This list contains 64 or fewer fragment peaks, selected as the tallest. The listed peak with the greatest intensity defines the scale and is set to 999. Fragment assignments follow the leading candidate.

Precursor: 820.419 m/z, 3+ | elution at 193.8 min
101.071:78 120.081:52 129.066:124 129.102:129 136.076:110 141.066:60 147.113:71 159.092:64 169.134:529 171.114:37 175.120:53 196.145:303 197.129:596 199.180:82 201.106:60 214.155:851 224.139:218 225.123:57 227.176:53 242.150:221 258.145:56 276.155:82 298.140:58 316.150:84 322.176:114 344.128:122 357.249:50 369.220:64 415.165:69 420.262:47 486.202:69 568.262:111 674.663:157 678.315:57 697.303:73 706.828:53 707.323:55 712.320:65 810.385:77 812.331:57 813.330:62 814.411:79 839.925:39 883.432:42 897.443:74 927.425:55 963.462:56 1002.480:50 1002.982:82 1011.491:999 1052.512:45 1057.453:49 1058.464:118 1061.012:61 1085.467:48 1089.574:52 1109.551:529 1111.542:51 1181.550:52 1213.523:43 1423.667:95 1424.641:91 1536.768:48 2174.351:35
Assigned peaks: y17²⁺ = 1011.491; a2 = 214.155; internal PV = 197.129; internal PV-CO = 169.134; y19²⁺ = 1109.551; b2 = 242.150; b2-H2O = 224.139; y1-H2O = 129.102; internal PMD = 344.128; b3-NH3 = 322.176; y4 = 568.262; immonium Y = 136.076; y17-NH3²⁺ = 1002.982; internal LL-CO = 199.180; y2 = 276.155; parent-H2O³⁺ = 814.411; a1 = 101.071; y6 = 810.385; y15²⁺ = 897.443; y5 = 697.303; y1 = 147.113; internal PMDA = 415.165; internal PMDAA = 486.202; y18²⁺ = 1061.012; b2-NH3 = 225.123; y2-H2O = 258.145; internal LL = 227.176; y9 = 1181.550; y17-H2O²⁺ = 1002.480; b14 = 1536.768; b4-H2O = 420.262; y8 = 1052.512; y14²⁺ = 839.925
Shortlist:
* QLPVPMDAALNKEELLEYEEK (confidence 99%)
Elemental formula: C109H175N25O37S | Calculated mass: 2458.2301 Da | Explained intensity: 72% | Bond coverage: 13 of 20 | Source protein: Ubiquitin carboxyl-terminal hydrolase 5 (USP5, P45974) | Protein positions: 488-508 | Species: Homo sapiens | Measured neutral mass: 2458.235 Da

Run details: Biological source: Homo sapiens. Sample details: material: cell line; strain: TOV112DR. Peptides were fragmented with HCD.